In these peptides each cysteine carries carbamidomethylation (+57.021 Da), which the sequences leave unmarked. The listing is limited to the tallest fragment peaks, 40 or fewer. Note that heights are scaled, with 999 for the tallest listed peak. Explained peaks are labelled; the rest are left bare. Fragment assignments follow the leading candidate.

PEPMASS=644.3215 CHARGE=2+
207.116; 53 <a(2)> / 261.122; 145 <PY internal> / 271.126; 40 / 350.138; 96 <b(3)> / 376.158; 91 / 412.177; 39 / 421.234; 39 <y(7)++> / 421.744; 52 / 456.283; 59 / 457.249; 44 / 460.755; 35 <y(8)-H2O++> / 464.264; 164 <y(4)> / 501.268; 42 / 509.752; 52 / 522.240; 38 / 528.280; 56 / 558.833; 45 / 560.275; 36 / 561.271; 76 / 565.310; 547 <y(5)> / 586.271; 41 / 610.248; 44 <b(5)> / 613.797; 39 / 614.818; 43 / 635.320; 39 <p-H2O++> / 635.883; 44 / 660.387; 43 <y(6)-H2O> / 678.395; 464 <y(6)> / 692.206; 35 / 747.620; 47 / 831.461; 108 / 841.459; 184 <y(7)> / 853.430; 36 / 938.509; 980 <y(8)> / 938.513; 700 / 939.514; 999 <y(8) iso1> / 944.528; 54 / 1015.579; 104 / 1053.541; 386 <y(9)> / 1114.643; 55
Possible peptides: {"AYDPYLTAFAR": "very high, 99%"}
Modified residues: none; Calculated mass: 1286.6295 Da; Error: -0.8 ppm; Bonds covered: 6 of 10; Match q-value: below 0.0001

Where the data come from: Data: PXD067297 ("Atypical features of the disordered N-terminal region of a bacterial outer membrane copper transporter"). Sample species: Caulobacter vibrioides NA1000. Experimental condition: strain: NA1000; medium: PYE. Digestion of the proteins employed trypsin. Analysis was carried out on timsTOF Pro.